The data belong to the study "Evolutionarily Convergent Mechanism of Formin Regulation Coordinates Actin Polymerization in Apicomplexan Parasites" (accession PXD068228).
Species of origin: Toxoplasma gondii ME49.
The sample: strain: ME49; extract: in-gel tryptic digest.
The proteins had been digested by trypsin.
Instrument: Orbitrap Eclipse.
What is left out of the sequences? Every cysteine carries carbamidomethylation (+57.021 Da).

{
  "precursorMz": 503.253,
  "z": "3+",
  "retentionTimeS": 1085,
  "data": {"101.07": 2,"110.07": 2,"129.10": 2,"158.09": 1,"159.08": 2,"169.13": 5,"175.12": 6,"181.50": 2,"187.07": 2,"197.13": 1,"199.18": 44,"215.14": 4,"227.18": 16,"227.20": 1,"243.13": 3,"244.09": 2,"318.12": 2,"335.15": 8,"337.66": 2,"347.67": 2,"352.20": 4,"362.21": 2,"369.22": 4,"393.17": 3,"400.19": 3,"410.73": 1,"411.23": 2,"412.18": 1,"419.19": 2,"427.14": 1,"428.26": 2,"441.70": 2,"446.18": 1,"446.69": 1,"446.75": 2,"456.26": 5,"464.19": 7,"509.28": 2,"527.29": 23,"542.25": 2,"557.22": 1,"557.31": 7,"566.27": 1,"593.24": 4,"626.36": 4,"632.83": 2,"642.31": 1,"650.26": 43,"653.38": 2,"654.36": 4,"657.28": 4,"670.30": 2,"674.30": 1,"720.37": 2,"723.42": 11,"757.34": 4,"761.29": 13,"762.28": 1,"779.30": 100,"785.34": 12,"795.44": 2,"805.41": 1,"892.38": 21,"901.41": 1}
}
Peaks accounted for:
| m/z | ion |
|---|---|
| 101.07 | immonium Q |
| 158.09 | y1-NH3 |
| 175.12 | y1 |
| 244.09 | b2 |
| 352.20 | y3-NH3 |
| 362.21 | y7^2+ |
| 369.22 | y3 |
| 393.17 | b6^2+ |
| 400.19 | b3 |
| 441.70 | b7^2+ |
| 456.26 | y4 |
| 509.28 | y5-H2O |
| 527.29 | y5 |
| 542.25 | internal-QRPC |
| 626.36 | y6 |
| 632.83 | y11^2+ |
| 657.28 | b5 |
| 723.42 | y7 |
| 757.34 | a6 |
| 785.34 | b6 |
Proposed sequence: DQRPCQPVASPPR (0.99)
Formula: C62H102N22O20S | Monoisotopic mass: 1506.7361 Da | Intensity explained: 23% | Cleavages seen: 9 of 12 | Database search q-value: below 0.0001 | From protein: non-specific serine/threonine protein kinase (ROP37, A0A125YK14) | Residues: 240-252 | Order taken from the database: D1-Q2, P4-C5